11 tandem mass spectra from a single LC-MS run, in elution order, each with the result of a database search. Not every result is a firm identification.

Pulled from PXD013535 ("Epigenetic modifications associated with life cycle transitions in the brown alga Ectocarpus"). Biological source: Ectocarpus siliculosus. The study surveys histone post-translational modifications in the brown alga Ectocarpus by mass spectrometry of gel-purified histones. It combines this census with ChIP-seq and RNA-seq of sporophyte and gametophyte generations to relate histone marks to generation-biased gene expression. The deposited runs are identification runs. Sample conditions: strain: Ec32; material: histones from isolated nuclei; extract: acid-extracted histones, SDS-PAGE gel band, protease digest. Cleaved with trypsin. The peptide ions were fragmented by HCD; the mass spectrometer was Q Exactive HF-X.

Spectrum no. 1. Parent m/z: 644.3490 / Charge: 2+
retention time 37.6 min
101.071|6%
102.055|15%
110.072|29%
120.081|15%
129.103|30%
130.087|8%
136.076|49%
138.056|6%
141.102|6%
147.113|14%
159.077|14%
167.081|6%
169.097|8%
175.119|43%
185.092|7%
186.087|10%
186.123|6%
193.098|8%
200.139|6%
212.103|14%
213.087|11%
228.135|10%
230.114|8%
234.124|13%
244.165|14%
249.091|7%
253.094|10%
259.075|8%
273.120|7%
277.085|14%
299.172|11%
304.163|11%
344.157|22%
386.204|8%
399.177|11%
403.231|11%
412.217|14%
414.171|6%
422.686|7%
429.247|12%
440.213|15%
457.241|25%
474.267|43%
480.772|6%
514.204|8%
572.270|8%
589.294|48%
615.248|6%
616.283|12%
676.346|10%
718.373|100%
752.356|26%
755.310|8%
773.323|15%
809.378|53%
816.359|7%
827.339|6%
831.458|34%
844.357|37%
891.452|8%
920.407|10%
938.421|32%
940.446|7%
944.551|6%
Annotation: y1 = 147.113 | y8 = 718.373 | y9 = 831.458 | y10 = 944.551 | b2 = 159.077 | b3 = 230.114 | b4 = 344.157 | b5 = 457.241 | y1-H2O = 129.103 | y1-NH3 = 130.087 | y2-H2O = 200.139 | y5-H2O = 429.247 | b3-H2O = 212.103 | b5-NH3 = 440.213 | int. SAN = 273.120 | int. ANI = 299.172 | int. SANI = 386.204
Peptide candidates:
#1 ASANIIPSSTGAAK (0.90)
Mods: none | Molecular formula: C54H94N16O20 | Calculated monoisotopic mass: 1286.6830 Da | Intensity explained: 32% | Protein's organism: Ectocarpus siliculosus | Residues whose order the peaks leave open: A1-S2, P7-A13

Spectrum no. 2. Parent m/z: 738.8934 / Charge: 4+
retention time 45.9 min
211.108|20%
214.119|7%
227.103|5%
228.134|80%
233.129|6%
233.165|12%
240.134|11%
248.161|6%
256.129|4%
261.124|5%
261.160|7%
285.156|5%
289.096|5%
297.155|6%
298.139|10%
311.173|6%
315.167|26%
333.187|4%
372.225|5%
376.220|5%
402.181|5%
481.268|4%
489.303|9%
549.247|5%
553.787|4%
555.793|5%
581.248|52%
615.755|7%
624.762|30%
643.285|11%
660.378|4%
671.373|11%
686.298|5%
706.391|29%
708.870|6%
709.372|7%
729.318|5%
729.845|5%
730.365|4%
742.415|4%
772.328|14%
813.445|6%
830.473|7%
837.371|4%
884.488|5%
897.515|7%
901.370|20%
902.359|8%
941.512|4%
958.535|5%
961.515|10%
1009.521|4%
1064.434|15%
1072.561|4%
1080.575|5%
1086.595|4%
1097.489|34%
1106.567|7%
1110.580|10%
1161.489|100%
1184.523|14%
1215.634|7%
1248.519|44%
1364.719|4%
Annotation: y3 = 372.225 | y6 = 671.373 | y7 = 742.415 | y8 = 813.445 | y9 = 884.488 | y11 = 1110.580 | y11++ = 555.793 | b3 = 214.119 | b4 = 285.156 | b11 = 1009.521 | b12 = 1080.575 | b16 = 1364.719 | y4-H2O++ = 228.134 | b23-H2O++ = 961.515 | int. AAP = 240.134 | int. APE = 298.139 | int. AAAP = 311.173
Peptide candidates:
#1 AAAAPVSESKPAAAAAPAAPAAPEAAAPTTPQK (0.90)
Mods: none | Molecular formula: C129H210N36O43 | Calculated monoisotopic mass: 2951.5352 Da | Intensity explained: 24% | Protein's organism: Ectocarpus siliculosus | Residues whose order the peaks leave open: P5-P11, P17-A22, P23-E24, P28-T30, P31-K33

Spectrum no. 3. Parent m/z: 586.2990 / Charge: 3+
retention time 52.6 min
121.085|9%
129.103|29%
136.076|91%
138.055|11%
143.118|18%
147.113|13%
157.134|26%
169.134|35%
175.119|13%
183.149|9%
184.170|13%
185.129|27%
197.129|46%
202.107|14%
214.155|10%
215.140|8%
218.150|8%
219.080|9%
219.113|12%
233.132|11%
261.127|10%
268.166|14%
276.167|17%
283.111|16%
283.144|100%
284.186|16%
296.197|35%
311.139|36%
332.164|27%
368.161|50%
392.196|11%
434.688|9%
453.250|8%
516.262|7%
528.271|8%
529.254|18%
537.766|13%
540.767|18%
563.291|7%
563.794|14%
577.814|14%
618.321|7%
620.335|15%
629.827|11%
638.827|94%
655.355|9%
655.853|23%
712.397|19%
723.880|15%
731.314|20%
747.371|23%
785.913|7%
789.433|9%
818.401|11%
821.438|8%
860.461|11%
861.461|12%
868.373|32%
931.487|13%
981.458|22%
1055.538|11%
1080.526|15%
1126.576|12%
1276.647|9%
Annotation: y1 = 147.113 | y2 = 218.150 | y3 = 392.196 | y4 = 529.254 | y6 = 731.314 | y7 = 868.373 | y7++ = 434.688 | y8 = 981.458 | y9 = 1080.526 | y9++ = 540.767 | y11 = 1276.647 | y11++ = 638.827 | y13++ = 723.880 | b2 = 311.139 | b3 = 368.161 | y1-H2O = 129.103 | y11-H2O++ = 629.827 | a2 = 283.144 | int. PV-CO = 169.134 | int. PV = 197.129 | int. GIP = 268.166 | int. PVV = 296.197 | immonium Y = 136.076
Peptide candidates:
#1 FYGIPVVLHSDHC[+71.0371]AK (0.90)
Mods: propionamide on C13 | Molecular formula: C81H121N21O21S | Calculated monoisotopic mass: 1755.8767 Da | Intensity explained: 58% | Protein's organism: Ectocarpus siliculosus | Residues whose order the peaks leave open: F1-Y2, P5-V6, S10-D11

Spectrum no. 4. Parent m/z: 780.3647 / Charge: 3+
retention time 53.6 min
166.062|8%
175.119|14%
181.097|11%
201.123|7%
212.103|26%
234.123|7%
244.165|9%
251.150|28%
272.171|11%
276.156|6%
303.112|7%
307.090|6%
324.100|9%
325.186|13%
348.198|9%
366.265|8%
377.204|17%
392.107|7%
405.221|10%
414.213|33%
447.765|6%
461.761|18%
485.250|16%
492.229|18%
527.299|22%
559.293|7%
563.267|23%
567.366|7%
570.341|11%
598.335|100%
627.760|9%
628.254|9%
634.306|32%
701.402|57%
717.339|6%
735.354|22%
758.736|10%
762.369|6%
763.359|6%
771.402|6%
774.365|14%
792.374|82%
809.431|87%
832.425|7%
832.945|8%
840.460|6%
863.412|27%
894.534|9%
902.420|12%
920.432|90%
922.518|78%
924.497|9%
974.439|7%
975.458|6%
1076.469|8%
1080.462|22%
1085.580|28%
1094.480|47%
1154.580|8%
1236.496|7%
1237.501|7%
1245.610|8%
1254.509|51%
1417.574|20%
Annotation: y2 = 276.156 | y3 = 377.204 | y4 = 492.229 | y5 = 563.267 | y6 = 634.306 | y7 = 735.354 | y8 = 792.374 | y9 = 863.412 | y10 = 920.432 | y11 = 1094.480 | y12 = 1254.509 | y12++ = 627.760 | y13 = 1417.574 | b2 = 251.150 | b3 = 414.213 | b4 = 527.299 | b5 = 598.335 | b6++ = 348.198 | b7 = 809.431 | b7++ = 405.221 | b8 = 922.518 | b8++ = 461.761 | b9 = 1085.580 | b10 = 1245.610 | b13++ = 774.365 | y7-H2O = 717.339 | y10-H2O = 902.420 | y11-H2O = 1076.469 | y12-H2O = 1236.496 | a5 = 570.341 | int. PN = 212.103 | int. C[+71.0371]GA = 303.112 | int. YC[+57.0215] = 324.100 | int. PNI = 325.186 | int. C[+57.0215]C[+71.0371]G = 392.107 | int. HYLA = 485.250 | y12-H2O 13C = 1237.501
Peptide candidates:
#1 IHYLAPNIYC[+57.0215]C[+71.0371]GAGTAADTEK (0.90)
Mods: carbamidomethylation on C10 and propionamide on C11 | Molecular formula: C101H155N27O33S2 | Calculated monoisotopic mass: 2338.0722 Da | Intensity explained: 79% | Protein's organism: Ectocarpus siliculosus | Residues whose order the peaks leave open: I1-H2, E20-K21

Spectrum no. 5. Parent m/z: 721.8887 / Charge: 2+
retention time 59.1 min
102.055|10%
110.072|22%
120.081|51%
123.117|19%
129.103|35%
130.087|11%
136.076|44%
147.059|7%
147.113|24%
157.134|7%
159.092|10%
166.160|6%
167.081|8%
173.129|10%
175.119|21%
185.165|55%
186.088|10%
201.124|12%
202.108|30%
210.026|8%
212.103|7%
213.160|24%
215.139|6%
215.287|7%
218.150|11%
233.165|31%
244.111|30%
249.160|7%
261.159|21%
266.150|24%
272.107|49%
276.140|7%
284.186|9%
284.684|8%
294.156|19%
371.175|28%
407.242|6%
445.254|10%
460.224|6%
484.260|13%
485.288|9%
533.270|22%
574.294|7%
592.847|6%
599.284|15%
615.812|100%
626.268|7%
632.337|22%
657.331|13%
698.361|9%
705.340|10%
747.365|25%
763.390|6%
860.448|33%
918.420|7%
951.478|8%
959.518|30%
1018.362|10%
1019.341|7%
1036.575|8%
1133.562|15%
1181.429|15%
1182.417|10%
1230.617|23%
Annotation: y1 = 147.113 | y2 = 261.159 | y5 = 533.270 | y6 = 632.337 | y7 = 747.365 | y8 = 860.448 | y9 = 959.518 | y10 = 1133.562 | y11 = 1230.617 | y11++ = 615.812 | b2 = 213.160 | b4 = 484.260 | y1-H2O = 129.103 | y1-NH3 = 130.087 | a2 = 185.165 | int. PC[+71.0371]V = 371.175 | int. PC[+71.0371]VID = 599.284
Peptide candidates:
#1 VLPC[+71.0371]VIDVGTNNK (0.90)
Mods: propionamide on C4 | Molecular formula: C62H107N17O20S | Calculated monoisotopic mass: 1441.7599 Da | Intensity explained: 44% | Residues whose order the peaks leave open: V1-L2, G9-N11

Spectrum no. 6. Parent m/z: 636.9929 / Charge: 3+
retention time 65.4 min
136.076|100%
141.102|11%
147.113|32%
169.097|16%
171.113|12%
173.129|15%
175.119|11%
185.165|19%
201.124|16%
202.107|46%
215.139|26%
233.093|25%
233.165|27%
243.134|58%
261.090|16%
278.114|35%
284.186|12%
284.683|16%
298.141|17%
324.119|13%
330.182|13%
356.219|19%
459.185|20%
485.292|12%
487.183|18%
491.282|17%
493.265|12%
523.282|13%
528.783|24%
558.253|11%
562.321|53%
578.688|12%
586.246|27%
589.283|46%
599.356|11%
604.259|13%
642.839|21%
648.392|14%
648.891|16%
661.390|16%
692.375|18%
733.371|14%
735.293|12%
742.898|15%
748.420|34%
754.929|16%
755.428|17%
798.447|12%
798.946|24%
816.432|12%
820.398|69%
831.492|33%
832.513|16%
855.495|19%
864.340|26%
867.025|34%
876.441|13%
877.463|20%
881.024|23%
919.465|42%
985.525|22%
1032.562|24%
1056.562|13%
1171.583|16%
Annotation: y1 = 147.113 | y8 = 985.525 | y8++ = 493.265 | y9 = 1056.562 | y9++ = 528.783 | y10 = 1171.583 | y11++ = 642.839 | y12++ = 692.375 | y13++ = 742.898 | y14++ = 816.432 | b2 = 278.114 | b2-NH3 = 261.090 | immonium Y = 136.076
Peptide candidates:
#1 YNFTVIDAP[+15.9949]GHRDFIK (0.60)
#2 YNFTVIDAPGH[+15.9949]RDFIK (0.10)
#3 another sequence or form (0.30)
The site of the modification is ambiguous.

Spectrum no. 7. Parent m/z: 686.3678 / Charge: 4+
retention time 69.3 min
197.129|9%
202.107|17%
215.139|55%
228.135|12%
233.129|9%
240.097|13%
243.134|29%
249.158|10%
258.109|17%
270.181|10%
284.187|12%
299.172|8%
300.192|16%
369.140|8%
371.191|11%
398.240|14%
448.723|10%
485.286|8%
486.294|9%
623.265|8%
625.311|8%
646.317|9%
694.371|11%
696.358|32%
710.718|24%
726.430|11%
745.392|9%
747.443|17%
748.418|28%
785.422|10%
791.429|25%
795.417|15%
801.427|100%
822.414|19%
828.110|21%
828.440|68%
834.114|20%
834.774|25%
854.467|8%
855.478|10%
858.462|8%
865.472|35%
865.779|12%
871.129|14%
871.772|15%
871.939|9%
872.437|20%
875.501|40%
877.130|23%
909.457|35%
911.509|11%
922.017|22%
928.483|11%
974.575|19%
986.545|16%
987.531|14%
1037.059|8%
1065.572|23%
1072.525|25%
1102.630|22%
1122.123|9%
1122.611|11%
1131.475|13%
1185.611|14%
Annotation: y4 = 625.311 | y6++ = 448.723 | y11++ = 696.358 | y13++ = 801.427 | y14++ = 865.472 | y15++ = 922.017 | y16++ = 986.545 | y17++ = 1037.059 | y18++ = 1065.572 | y18+++ = 710.718 | y19++ = 1122.123 | y19+++ = 748.418 | y20+++ = 791.429 | y21+++ = 834.114 | y22+++ = 877.130 | b2 = 243.134 | b3 = 371.191 | a2 = 215.139 | int. EQ-H2O = 240.097 | int. EQ = 258.109
Peptide candidates:
#1 IEQELGTEIKPIPAVIDRDLYC[+57.0215]R[+14.0157] (0.30)
#2 IEQELGTEIKPIPAVIDR[+14.0157]DLYC[+57.0215]R (0.25)
#3 IEQELGTEIKPIPAVIDRD[+14.0157]LYC[+57.0215]R (0.25)
#4 another sequence or form (0.20)
The site of the modification is ambiguous.
Protein's organism: Ectocarpus siliculosus

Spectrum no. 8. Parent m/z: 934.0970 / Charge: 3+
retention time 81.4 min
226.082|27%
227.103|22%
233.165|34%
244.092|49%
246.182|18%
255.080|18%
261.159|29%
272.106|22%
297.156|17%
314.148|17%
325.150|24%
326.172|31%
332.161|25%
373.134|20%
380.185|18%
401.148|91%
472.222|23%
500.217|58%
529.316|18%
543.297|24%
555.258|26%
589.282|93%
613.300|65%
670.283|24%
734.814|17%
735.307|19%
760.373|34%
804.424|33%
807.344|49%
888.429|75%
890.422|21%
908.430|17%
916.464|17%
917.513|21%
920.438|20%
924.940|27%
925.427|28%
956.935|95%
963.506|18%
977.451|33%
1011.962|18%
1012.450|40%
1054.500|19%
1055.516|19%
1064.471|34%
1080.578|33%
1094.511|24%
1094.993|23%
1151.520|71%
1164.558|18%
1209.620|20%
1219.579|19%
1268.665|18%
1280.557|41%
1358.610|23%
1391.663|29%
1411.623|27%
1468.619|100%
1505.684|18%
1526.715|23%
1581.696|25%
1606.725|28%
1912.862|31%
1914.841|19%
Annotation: y4 = 555.258 | y5 = 670.283 | y6 = 807.344 | y7 = 920.438 | y8 = 977.451 | y9 = 1064.471 | y10 = 1151.520 | y11 = 1280.557 | y13 = 1468.619 | y13++ = 734.814 | y14 = 1581.696 | y17 = 1912.862 | y17++ = 956.935 | y19++ = 1094.511 | b2 = 272.106 | b3 = 401.148 | b4 = 500.217 | b5 = 613.300 | b6 = 760.373 | b7 = 888.429 | b10 = 1219.579 | y18-H2O++ = 1011.962 | y18-NH3++ = 1012.450 | b9-H2O = 1054.500 | a4 = 472.222 | int. PE = 227.103 | int. LF-CO = 233.165 | int. LF = 261.159 | int. PSF-H2O = 314.148 | int. PEV = 326.172 | int. PSF = 332.161
Peptide candidates:
#1 C[+71.0371]PEVLFQPSFIGMESSGIHDC[+57.0215]TFK (0.75)
#2 another sequence or form (0.25)

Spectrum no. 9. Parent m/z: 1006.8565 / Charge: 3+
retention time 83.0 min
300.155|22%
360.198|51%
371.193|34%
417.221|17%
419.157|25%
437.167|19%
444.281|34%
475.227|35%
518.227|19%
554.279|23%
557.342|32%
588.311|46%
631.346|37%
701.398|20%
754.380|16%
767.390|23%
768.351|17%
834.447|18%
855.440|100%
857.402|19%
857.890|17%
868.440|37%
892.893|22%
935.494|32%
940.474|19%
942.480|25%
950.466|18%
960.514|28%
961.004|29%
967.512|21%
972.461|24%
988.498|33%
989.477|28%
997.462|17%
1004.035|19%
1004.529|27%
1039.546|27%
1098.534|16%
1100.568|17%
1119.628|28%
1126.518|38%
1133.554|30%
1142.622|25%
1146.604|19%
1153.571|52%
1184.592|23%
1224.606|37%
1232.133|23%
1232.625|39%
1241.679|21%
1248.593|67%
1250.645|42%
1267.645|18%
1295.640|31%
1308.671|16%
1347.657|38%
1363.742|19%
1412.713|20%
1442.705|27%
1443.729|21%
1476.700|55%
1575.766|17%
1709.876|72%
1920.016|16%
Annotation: y3 = 360.198 | y4 = 417.221 | y5 = 554.279 | y8 = 767.390 | y9 = 868.440 | y10 = 967.512 | y12 = 1153.571 | y13 = 1224.606 | y14 = 1295.640 | y15 = 1442.705 | y18 = 1709.876 | y18++ = 855.440 | y20 = 1920.016 | y20++ = 960.514 | y21++ = 1004.035 | y22++ = 1039.546 | y27++ = 1232.133 | y28++ = 1267.645 | b4 = 371.193 | b11 = 940.474 | b13 = 1098.534 | b15 = 1308.671 | y10-NH3 = 950.466 | int. LGE = 300.155 | y21++ 13C = 1004.529 | y27++ 13C = 1232.625
Peptide candidates:
#1 ALGELAGDGGVASPIPGLFAAGEVTGGVHGANR as its M+1 isotope (0.99)
Mods: none | Molecular formula: C131H209N39O43 | Calculated monoisotopic mass: 3016.5366 Da | Intensity explained: 44% | Protein's organism: Ectocarpus siliculosus | Residues whose order the peaks leave open: A1-E4, G7-V11, P14-I15, P16-L18, G22-E23, G26-V28, A31-R33

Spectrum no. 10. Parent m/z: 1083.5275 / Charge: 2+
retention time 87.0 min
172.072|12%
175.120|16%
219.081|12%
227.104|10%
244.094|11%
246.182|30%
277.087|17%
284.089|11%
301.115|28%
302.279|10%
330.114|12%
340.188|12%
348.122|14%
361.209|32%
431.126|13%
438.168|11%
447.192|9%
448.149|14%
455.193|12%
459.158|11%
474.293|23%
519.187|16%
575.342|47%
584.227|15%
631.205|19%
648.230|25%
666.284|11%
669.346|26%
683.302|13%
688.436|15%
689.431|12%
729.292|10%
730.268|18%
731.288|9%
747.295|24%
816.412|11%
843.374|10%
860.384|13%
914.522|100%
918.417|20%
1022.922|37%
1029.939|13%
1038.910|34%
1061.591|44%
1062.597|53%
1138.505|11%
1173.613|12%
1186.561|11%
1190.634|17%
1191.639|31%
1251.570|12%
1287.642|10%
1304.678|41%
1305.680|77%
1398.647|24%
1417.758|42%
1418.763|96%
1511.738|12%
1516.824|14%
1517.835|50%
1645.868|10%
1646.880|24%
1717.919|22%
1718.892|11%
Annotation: y2 = 246.182 | y3 = 361.209 | y4 = 474.293 | y5 = 575.342 | y8 = 914.522 | y9 = 1061.591 | y10 = 1190.634 | y11 = 1304.678 | y12 = 1417.758 | y13 = 1516.824 | y14 = 1645.868 | b2 = 172.072 | b3 = 301.115 | b4 = 448.149 | b5 = 519.187 | b6 = 648.230 | b7 = 747.295 | b8 = 860.384 | y10-NH3 = 1173.613 | y11-NH3 = 1287.642 | b3-NH3 = 284.089 | b4-NH3 = 431.126 | b5-CH4SO = 455.193 | b6-NH3 = 631.205 | b7-CH4SO = 683.302 | b7-H2O = 729.292 | b7-NH3 = 730.268 | int. M[+15.9949]A = 219.081 | int. PE = 227.104 | int. NE = 244.094 | int. EM[+15.9949] = 277.087 | int. EM[+15.9949]A-H2O = 330.114 | int. PEL = 340.188 | int. EM[+15.9949]A = 348.122 | int. M[+15.9949]AEV = 447.192 | int. PELTID = 669.346 | y9 13C = 1062.597 | y10 13C = 1191.639 | y11 13C = 1305.680 | y12 13C = 1418.763 | y13 13C = 1517.835 | y14 13C = 1646.880
Peptide candidates:
#1 GNEM[+15.9949]AEVLNEFPELTIDVK as its M+2 isotope (0.99)
Mods: oxidation on M4 | Molecular formula: C94H150N22O34S | Calculated monoisotopic mass: 2163.0406 Da | Intensity explained: 77% | Protein's organism: Ectocarpus siliculosus | Residues whose order the peaks leave open: G1-N2, P12-L14, V18-K19

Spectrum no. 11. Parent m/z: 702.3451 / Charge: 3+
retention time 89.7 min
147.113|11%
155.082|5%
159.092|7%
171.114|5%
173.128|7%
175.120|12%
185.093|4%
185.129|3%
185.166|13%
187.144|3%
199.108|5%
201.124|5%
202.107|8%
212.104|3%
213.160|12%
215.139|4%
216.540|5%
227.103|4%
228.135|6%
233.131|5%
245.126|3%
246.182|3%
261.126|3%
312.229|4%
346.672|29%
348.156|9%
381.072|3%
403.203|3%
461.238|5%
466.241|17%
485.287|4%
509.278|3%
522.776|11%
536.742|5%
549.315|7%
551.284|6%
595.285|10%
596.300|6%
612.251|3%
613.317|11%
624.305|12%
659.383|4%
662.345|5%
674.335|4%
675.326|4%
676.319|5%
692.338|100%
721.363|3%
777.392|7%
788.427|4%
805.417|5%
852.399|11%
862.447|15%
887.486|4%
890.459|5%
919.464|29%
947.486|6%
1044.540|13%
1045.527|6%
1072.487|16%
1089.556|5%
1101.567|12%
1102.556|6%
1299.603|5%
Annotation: y1 = 175.120 | y4 = 466.241 | y5 = 595.285 | y6 = 692.338 | y6++ = 346.672 | y7 = 805.417 | y8 = 862.447 | y9 = 919.464 | y11 = 1089.556 | b2 = 185.093 | b3 = 348.156 | b4 = 461.238 | b5 = 624.305 | b6 = 721.363 | b7 = 852.399 | b9 = 1072.487 | b12 = 1299.603 | y2-NH3 = 245.126 | y6-H2O = 674.335 | int. GL = 171.114 | int. PE-CO = 199.108 | int. PE = 227.103 | int. GLG = 228.135 | int. PY-CO = 233.131 | int. PY = 261.126
Peptide candidates:
#1 SPYIYPMYGLGGLPEGFSR as its M+1 isotope (0.99)
Mods: none | Molecular formula: C99H142N22O27S | Calculated monoisotopic mass: 2103.0135 Da | Intensity explained: 57% | Protein's organism: Ectocarpus siliculosus | Residues whose order the peaks leave open: S1-P2, G16-S18